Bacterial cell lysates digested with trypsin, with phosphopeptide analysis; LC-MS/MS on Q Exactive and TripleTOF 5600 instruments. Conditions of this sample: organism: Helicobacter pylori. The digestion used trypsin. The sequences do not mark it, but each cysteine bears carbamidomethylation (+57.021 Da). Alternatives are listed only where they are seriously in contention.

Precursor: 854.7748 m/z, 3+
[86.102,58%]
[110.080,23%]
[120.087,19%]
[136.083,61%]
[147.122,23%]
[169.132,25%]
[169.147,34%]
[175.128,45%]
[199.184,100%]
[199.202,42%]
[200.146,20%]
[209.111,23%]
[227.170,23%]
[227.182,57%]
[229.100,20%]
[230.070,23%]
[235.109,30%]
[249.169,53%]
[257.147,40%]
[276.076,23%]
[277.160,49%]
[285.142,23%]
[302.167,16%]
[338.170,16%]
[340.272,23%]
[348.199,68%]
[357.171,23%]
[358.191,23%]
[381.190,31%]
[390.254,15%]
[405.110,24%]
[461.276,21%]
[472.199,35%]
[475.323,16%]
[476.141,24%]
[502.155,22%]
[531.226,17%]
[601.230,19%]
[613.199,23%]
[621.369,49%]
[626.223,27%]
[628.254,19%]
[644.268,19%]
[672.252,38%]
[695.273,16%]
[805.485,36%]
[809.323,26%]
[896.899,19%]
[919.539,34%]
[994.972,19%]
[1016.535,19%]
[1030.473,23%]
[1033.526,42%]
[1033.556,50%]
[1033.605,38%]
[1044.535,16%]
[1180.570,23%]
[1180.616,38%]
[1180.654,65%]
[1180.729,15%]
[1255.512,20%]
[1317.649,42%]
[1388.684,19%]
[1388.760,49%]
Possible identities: {"LILYAPVCDEAHFNNAIAYLVR": "almost certain"}
PTMs: only the fixed ones
Formula: C118H180N30O32S
Calculated monoisotopic mass: 2561.3101 Da
Intensity explained: 34%
Residues the ladder does not order: P6-V7, C8-E10, A16-I17, A18-R22
Annotated peaks:
- a2, 199.184
- y10, 1180.654
- y9, 1033.556
- y5, 621.369
- y12, 1388.760
- y11, 1317.649
- internal PVCDEA, 672.252
- y7, 805.485
- y8, 919.539
- internal CDE, 405.110
- internal CDEA, 476.141
- b2, 227.170
- b3, 340.272
- y18²⁺, 1030.473
- internal ILYA, 461.276
- y9-NH3, 1016.535
- internal PVCDE, 601.230
- y15²⁺, 896.899
- y17²⁺, 994.972